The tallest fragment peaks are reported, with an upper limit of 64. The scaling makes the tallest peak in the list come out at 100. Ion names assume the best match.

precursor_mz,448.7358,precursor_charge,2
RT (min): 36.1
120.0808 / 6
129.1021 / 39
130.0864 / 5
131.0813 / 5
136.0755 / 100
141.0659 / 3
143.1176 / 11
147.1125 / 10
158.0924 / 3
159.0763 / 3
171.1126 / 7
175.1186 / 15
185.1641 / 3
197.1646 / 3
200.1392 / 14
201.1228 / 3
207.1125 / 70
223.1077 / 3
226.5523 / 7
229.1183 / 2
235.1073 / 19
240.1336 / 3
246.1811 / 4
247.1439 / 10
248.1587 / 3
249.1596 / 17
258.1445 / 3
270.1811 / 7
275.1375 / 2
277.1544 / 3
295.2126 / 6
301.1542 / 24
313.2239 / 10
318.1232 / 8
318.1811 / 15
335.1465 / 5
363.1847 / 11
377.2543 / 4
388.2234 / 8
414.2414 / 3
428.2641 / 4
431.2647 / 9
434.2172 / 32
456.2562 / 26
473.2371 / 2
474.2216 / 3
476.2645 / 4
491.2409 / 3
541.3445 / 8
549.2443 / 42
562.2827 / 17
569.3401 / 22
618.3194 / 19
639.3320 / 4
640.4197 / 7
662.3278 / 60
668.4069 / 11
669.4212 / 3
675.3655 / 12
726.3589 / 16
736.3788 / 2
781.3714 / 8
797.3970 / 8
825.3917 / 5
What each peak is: {"y1 +R": 175.1186, "y3 +GM": 363.1847, "y4 +I": 476.2645, "y5 +Y": 639.3320, "y6 +S": 726.3589, "y7 +A": 797.3970, "b2 +VA": 171.1126, "b3 +S": 258.1445, "y1-NH3": 158.0924, "b3-H2O": 240.1336, "a2": 143.1176, "immonium Y": 136.0755}
Proposed sequence: VASYIGMR
Chance of being right: 0.99
Calculated mass: 895.4586 Da
Precursor error: -1.7 ppm
Share of listed intensity explained: 23%
Bond coverage: 6 of 7
Measured neutral mass: 895.457 Da
Residues the ladder does not order: G6-M7

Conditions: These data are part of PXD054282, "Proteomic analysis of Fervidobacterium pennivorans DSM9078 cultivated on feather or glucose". The sample was prepared from Fervidobacterium pennivorans DSM 9078. The sample: strain: DSM 9078; genome: CP003260. Digestion protease: trypsin. Run on Orbitrap Exploris 480.